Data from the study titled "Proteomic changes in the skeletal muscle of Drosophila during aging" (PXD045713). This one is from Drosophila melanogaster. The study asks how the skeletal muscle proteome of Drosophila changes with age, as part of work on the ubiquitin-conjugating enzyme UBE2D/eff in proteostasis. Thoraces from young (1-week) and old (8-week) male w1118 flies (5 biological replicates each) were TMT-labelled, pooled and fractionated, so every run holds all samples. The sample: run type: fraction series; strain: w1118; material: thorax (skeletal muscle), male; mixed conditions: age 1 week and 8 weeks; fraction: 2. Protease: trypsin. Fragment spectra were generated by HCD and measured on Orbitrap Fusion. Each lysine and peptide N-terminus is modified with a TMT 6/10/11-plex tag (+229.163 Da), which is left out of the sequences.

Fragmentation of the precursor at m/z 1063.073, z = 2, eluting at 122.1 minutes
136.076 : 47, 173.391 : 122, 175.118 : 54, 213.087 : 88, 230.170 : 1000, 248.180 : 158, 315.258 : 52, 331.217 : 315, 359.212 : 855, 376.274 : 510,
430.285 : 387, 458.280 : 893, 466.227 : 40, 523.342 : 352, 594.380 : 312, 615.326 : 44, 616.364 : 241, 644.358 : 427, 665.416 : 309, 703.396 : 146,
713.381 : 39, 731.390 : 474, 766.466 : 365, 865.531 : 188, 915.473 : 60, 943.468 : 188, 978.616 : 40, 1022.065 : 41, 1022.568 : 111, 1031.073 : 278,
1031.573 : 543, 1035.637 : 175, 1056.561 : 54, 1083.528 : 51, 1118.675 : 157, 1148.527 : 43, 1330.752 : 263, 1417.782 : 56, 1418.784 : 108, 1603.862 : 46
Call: EVWSPDM(+15.99)GLVTAAFK - high, 99%
Modified residues: oxidation on M7
Calculated mass: 2124.1331 Da
Share of listed intensity explained: 91%
Bonds covered: 13 of 14
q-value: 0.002
Order not shown by the fragments: P5-D6
Ions assigned:
213.087 → int. PD
230.170 → intact tag
331.217 → a1
359.212 → b1
376.274 → y1
430.285 → a2
458.280 → b2
523.342 → y2
594.380 → y3
616.364 → a3
644.358 → b3
665.416 → y4
703.396 → a4
713.381 → b4-H2O
731.390 → b4
766.466 → y5
865.531 → y6
915.473 → a6
943.468 → b6
978.616 → y7
1031.073 → p-CH4SO^2+
1031.573 → p-CH4SO^2+ isotope
1035.637 → y8
1083.528 → b8-CH4SO
1118.675 → y9-CH4SO
1330.752 → y11-CH4SO
1417.782 → y12-CH4SO
1603.862 → y13-CH4SO